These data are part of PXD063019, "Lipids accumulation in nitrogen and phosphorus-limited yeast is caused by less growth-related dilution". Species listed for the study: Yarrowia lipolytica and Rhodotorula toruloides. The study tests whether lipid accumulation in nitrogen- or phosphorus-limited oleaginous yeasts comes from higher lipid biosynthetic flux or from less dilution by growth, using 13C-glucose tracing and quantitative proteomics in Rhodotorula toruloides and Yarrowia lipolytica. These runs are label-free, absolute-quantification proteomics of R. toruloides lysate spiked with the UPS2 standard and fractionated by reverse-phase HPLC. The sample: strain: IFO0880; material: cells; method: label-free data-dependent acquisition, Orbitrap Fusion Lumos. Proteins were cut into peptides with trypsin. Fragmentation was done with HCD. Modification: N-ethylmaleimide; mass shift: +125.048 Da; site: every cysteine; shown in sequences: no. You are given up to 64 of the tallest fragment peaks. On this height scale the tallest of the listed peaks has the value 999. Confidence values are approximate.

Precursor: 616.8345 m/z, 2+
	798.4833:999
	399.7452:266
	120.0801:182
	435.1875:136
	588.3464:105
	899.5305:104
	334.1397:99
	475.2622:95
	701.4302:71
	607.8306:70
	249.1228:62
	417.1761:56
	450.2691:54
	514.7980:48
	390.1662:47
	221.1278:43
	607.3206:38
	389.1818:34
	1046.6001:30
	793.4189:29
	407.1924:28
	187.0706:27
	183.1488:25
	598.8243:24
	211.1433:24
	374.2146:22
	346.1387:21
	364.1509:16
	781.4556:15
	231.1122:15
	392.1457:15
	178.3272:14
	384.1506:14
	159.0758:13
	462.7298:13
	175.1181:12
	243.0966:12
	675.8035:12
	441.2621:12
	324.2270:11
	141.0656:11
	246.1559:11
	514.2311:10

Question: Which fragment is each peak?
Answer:
y1: 175.1181
y2: 246.1559
y3: 374.2146
y4: 475.2622
y5: 588.3464
y6: 701.4302
y7: 798.4833
y7^2+: 399.7452
y8: 899.5305
y8^2+: 450.2691
y9: 1046.6001
b2: 187.0706
b3: 334.1397
b4: 435.1875
y7-NH3: 781.4556
y8-H2O^2+: 441.2621
y9-H2O^2+: 514.7980
b4-H2O: 417.1761
b5-H2O: 514.2311
a2: 159.0758
a4: 407.1924
parent-H2O^2+: 607.8306
int(PL-CO): 183.1488
int(PL): 211.1433
int(FT-CO): 221.1278
int(FT-H2O): 231.1122
int(FT): 249.1228
int(PLL): 324.2270
int(DFT-H2O): 346.1387
int(DFT): 364.1509
immonium F: 120.0801

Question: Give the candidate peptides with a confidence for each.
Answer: ADFTPLLTQAR (secure)

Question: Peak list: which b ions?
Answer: b2, b3 and b4.

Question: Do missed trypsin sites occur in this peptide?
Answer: No.